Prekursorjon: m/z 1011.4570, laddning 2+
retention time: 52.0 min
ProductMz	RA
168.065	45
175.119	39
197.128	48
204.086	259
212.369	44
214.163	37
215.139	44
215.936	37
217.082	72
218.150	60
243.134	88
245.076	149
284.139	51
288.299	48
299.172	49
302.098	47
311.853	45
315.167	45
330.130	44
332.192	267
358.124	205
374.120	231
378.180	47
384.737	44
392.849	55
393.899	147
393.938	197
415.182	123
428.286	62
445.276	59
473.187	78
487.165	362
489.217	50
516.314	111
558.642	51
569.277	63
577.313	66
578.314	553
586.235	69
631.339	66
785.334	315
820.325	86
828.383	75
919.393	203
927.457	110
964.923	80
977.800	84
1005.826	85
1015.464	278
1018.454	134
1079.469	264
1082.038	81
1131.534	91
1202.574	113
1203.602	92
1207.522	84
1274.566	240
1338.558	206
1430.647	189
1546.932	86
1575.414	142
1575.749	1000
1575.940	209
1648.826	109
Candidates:
* LEGDIGVMQADM(ox)DDAINAK	0.99
Molecular formula: C82H136N22O33S2 | Calculated monoisotopic mass: 2020.9082 Da | Precursor error: -4.3 ppm | Intensity explained: 23% | Backbone bonds with an ion: 10 of 18 | Order taken from the database: L1-E2, G3-D4, I5-V7, A10-D13, A18-K19
Identified fragments:
ion	m/z
a2	215.14
y2	218.15
b2	243.13
y3-NH3	315.17
y3	332.19
b4	415.18
y4	445.28
y5	516.31
y6	631.34
y10-CH4SO	1015.46
y10	1079.47
y11	1207.52
y12-CH4SO	1274.57
y12	1338.56

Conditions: The sample originates from Schistosoma mansoni. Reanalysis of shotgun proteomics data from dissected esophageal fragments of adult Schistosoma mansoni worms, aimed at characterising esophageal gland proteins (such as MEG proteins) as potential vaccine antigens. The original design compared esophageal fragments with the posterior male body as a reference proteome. Sample details: material: esophageal fragment of adult worm; time: adult, 45 days after mouse infection. The proteins had been digested by trypsin. The peptides were measured on Q Exactive HF.